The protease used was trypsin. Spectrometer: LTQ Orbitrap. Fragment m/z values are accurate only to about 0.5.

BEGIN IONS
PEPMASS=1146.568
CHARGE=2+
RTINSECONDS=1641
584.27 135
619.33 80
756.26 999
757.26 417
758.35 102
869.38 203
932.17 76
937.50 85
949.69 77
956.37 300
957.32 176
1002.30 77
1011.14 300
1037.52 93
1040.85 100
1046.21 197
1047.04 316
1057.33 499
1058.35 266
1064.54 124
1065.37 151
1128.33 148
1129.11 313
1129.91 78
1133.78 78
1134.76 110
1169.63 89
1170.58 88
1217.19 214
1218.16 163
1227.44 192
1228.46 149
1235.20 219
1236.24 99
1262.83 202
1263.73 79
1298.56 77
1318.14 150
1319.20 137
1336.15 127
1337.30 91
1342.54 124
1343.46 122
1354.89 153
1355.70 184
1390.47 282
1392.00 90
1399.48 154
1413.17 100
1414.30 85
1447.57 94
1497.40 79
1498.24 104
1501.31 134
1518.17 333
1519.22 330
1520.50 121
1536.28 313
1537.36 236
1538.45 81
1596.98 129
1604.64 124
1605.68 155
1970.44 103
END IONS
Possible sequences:
1. TVAFGTSNTADGITSIGDYVFR (fairly high, 90%)
Elemental formula: C101H154N26O35
Theoretical neutral mass: 2291.1070 Da
Intensity explained: 38%
Bonds covered: 9 of 21
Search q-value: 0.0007
Order not shown by the fragments: T1-A3, G5-A10, G12-I13, G17-D18, Y19-R22
Assigned peaks: 584.27 (y4) | 756.26 (y6) | 869.38 (y7) | 956.37 (y8) | 1057.33 (y9) | 1227.44 (y11) | 1342.54 (y12) | 937.50 (y18(2+)) | 1011.14 (y19(2+)) | 1065.37 (b11) | 1497.40 (y14-NH3) | 932.17 (b10-H2O) | 757.26 (y6 iso1) | 957.32 (y8 iso1) | 1058.35 (y9 iso1) | 1228.46 (y11 iso1) | 1343.46 (y12 iso1)